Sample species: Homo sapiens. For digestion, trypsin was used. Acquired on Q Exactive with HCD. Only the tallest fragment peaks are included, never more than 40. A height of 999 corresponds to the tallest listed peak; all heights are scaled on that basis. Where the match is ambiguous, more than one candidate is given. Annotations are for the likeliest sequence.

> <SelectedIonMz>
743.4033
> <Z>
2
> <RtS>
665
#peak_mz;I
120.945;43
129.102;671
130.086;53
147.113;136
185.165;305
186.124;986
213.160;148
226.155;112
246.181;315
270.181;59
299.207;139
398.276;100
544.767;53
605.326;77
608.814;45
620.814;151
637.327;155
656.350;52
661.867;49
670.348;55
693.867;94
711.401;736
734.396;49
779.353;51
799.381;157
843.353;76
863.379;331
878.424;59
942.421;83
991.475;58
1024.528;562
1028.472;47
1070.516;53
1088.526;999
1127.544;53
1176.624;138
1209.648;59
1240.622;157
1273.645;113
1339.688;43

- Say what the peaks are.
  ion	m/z
y1	147.113
y2	246.181
y7	863.379
y8	991.475
y9	1088.526
y9++	544.767
y10++	608.814
y11	1273.645
y11++	637.327
y12++	693.867
b2	213.160
b3	270.181
b4	398.276
b11	1240.622
b11++	620.814
b12	1339.688
b12++	670.348
y1-H2O	129.102
y1-NH3	130.086
y7-CH4SO	799.381
y9-CH4SO	1024.528
y9-H2O	1070.516
y11-CH4SO	1209.648
y11-CH4SO++	605.326
y12-CH4SO++	661.867
b11-CH4SO	1176.624
a2	185.165
prec-CH4SO++	711.401
prec-H2O++	734.396
internal GK	186.124
internal KP	226.155
internal LGK	299.207

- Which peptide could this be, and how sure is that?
  VLGKPKPEEM(+15.99)N(+0.98)VK, 95%

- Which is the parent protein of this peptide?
  Myosin light chain 4 (MYL4, P12829), residues 97 to 109.

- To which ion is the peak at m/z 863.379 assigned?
  m/z 863.379: y7, the last 7 residues (PEEMNVK), charge 1+.